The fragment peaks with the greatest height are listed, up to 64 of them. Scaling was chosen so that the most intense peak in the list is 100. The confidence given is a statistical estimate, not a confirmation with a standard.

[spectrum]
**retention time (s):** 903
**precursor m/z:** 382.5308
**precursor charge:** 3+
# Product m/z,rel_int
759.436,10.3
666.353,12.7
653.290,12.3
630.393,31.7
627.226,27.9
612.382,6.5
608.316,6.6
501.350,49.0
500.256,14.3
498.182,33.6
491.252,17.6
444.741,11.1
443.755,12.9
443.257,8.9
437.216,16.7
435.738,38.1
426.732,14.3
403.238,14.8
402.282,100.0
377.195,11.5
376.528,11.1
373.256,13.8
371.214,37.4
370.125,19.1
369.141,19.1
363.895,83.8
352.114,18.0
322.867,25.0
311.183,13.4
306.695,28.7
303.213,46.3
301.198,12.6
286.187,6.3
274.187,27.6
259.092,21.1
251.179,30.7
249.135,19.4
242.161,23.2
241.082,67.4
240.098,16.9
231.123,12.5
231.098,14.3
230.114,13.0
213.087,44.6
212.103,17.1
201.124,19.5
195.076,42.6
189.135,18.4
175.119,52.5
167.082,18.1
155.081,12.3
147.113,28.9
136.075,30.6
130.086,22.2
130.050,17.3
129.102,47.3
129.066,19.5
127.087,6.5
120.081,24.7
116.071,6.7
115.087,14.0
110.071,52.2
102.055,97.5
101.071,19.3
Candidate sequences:
1. QEEEEVVRK, probability 0.99
Chemical formula: C47H80N14O19; Calculated mass: 1144.5724 Da; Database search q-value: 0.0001; From protein: YTH domain-containing family protein 1 (Ythdf1, P59326); Protein positions: 543-551
Annotated peaks: 101.071 is a1, 102.055 is imm. E, 129.102 is y1-H2O, 130.086 is y1-NH3, 147.113 is y1, 230.114 is a2, 231.098 is int EE-CO, 240.098 is b2-H2O, 241.082 is b2-NH3, 251.179 is y4^2, 259.092 is int EE, 286.187 is y2-NH3, 303.213 is y2, 306.695 is y5-H2O^2, 369.141 is b3-H2O, 370.125 is b3-NH3, 371.214 is y6-H2O^2, 376.528 is parent-H2O^3, 402.282 is y3, 435.738 is y7-H2O^2, 444.741 is y7^2, 498.182 is b4-H2O, 500.256 is y8-H2O^2, 501.350 is y4, 612.382 is y5-H2O, 627.226 is b5-H2O, 630.393 is y5, 759.436 is y6

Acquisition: Organism: Mus musculus. Sample conditions: material: brain lysate; extract: RNA pulldown eluate (biotin elution). Protease used: trypsin. What were the spectra measured on? Q Exactive HF.